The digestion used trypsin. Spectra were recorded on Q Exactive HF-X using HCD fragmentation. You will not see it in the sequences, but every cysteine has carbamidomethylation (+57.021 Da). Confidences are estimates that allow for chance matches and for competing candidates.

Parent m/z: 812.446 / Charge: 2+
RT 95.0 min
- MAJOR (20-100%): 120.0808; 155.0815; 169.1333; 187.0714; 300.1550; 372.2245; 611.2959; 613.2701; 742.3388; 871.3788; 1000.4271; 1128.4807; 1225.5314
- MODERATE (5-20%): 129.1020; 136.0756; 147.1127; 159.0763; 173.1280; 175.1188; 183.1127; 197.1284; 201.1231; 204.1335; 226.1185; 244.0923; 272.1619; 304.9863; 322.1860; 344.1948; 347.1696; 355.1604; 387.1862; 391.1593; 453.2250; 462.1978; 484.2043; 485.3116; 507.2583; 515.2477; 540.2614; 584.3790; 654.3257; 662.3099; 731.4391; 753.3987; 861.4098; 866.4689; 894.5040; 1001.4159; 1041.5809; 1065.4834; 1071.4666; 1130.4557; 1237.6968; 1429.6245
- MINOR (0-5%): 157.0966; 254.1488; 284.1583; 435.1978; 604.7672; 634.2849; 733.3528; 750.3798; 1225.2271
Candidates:
- DALSPVFYFVLPAGK | 0.99
Monoisotopic mass: 1622.8708 Da
Annotation:
  120.0808 immonium F
  372.2245 y4
  187.0714 b2
  300.1550 b3
  226.1185 internal-PAG
  1237.6968 y11
  1041.5809 y9
  753.3987 internal-PVFYFV
  485.3116 y5
  387.1862 b4
  894.5040 y8
  731.4391 y7
  136.0756 immonium Y
  159.0763 a2
  654.3257 internal-PVFYF
  129.1020 y1-18
  584.3790 y6
  204.1335 y2
  147.1127 y1
  507.2583 internal-PVFY
  272.1619 a3
  344.1948 internal-PVF
  284.1583 internal-SPV